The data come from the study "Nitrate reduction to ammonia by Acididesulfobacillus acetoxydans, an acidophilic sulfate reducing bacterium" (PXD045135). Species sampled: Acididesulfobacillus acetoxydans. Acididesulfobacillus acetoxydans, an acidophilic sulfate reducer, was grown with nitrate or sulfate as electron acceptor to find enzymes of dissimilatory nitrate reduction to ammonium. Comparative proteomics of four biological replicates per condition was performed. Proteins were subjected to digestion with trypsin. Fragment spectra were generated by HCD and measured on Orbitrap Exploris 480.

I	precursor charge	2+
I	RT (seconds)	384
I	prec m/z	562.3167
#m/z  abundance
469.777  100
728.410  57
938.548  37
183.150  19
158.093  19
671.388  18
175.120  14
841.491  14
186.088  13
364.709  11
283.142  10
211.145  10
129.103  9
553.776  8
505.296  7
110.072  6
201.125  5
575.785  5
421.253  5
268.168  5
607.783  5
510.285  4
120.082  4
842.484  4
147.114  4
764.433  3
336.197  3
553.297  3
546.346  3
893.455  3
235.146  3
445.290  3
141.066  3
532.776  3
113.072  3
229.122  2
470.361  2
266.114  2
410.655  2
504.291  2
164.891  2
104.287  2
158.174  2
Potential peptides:
- NAPIGPEAAKR [0.99]
Formula: C48H82N16O15 | Calculated monoisotopic mass: 1122.6146 Da | Precursor error: +3.8 ppm | Bond coverage: 7 of 10 | From protein: Uncharacterized protein (DEACI_4150, A0A8S0Y0N5) | Position in protein: 33-43 | Protein's organism: Acididesulfobacillus acetoxydans | Observed mass: 1122.619 Da
What each peak is:
158.093,a2
175.120,y1
183.150,int PI-CO
186.088,b2
211.145,int PI
266.114,b3-NH3
268.168,int PIG
283.142,b3
336.197,y6++
364.709,y7++
421.253,y8++
445.290,y4
469.777,y9++
505.296,y10++
671.388,y6
728.410,y7
841.491,y8
938.548,y9